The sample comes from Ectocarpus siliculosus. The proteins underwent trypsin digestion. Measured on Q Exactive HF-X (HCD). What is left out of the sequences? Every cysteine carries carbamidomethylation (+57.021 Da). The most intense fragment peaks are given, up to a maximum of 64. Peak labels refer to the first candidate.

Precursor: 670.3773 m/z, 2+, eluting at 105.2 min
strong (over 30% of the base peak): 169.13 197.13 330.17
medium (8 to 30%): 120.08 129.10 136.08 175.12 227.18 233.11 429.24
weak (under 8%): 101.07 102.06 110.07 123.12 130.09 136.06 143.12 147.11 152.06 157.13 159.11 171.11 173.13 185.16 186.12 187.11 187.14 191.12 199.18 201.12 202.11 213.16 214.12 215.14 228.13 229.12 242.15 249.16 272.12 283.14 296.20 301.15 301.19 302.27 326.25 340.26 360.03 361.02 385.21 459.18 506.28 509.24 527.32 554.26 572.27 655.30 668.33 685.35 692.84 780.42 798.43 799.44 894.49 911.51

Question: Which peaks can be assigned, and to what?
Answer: y2 = 233.11, b3 = 272.12, internal-VNS-H2O = 283.14, internal-VPV = 296.20, internal-VNS = 301.15, internal-VLL = 326.25, y3 = 330.17, internal-LLL = 340.26, y4 = 429.24, b6-H2O = 554.26, b6 = 572.27, b7-NH3 = 668.33, b7 = 685.35, b8-H2O = 780.42, b8 = 798.43, b9-NH3 = 894.49, b9 = 911.51

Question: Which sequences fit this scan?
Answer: GDVNSVLLLVPVD
Conf.: high
Could also be: nothing close

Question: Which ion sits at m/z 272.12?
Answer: m/z 272.12 is assigned as b3, that is, the first 3 residues (GDV), charge 1+.

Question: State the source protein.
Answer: START domain-containing protein (Esi_0006_0149, D8LQJ8), residues 181 to 193.

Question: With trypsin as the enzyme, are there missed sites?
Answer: The peptide contains none.

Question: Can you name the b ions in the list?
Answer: b3, b6, b7, b8 and b9.